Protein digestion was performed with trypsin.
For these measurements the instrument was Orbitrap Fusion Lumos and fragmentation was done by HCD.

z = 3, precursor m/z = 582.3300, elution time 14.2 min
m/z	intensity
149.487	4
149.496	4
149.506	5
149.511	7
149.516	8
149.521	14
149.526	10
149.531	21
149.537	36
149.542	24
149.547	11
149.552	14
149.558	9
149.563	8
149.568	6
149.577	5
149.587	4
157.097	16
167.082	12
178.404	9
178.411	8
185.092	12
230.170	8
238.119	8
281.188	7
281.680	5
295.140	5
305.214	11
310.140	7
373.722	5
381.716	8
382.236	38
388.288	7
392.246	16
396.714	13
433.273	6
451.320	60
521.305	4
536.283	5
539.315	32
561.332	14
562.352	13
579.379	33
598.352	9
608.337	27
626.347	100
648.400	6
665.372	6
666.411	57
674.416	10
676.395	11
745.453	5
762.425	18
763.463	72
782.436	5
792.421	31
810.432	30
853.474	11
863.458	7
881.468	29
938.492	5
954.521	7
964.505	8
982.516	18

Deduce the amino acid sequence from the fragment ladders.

Precursor m/z 582.3300, charge 3+, neutral mass 1743.968 Da.

y series from the C-terminal end, starting value H2O + H+ (19.018):
y1 451.320: +432.302 = K(+304.21)
y2 579.379: +128.059 = Q
y3 666.411: +87.032 = S
y4 763.463: +97.052 = P
The whole peptide (MH+) lies 981.51 above the last y ion, matching residues left unassigned

Series: b; read from: N-terminus; start: a proton (1.007):
b1 392.246: +391.239 = S with the terminal +304.21
b2 539.315: +147.069 = F
b3 626.347: +87.032 = S
b5 810.432: +184.085 = perhaps P + S (order unknown)
b6 881.468: +71.036 = A
b7 982.516: +101.048 = T

From these steps alone: [TMTpro]-SFS<gap 184.085>ATPSQK[TMTpro].

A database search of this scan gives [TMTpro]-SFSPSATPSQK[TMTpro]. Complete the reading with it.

184.085 Da is PS, whose residues add up to 184.085.
Whole peptide: calculated 1743.965 Da, measured 1743.968.

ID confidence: near certain
Interpreted peaks: 157.097 [int SP-CO]; 167.082 [int SP-H2O]; 185.092 [int SP]; 281.680 [y2-NH3++]; 305.214 [whole tag]; 373.722 [y4-NH3++]; 382.236 [y4++]; 392.246 [b1+]; 451.320 [y1+]; 521.305 [b2-H2O+]; 539.315 [b2+]; 562.352 [y2-NH3+]; 579.379 [y2+]; 598.352 [a3+]; 608.337 [b3-H2O+]; 626.347 [b3+]; 648.400 [y3-H2O+]; 666.411 [y3+]; 745.453 [y4-H2O+]; 763.463 [y4+]; 782.436 [a5+]; 792.421 [b5-H2O+]; 810.432 [b5+]; 853.474 [a6+]; 863.458 [b6-H2O+]; 881.468 [b6+]; 954.521 [a7+]; 964.505 [b7-H2O+]; 982.516 [b7+]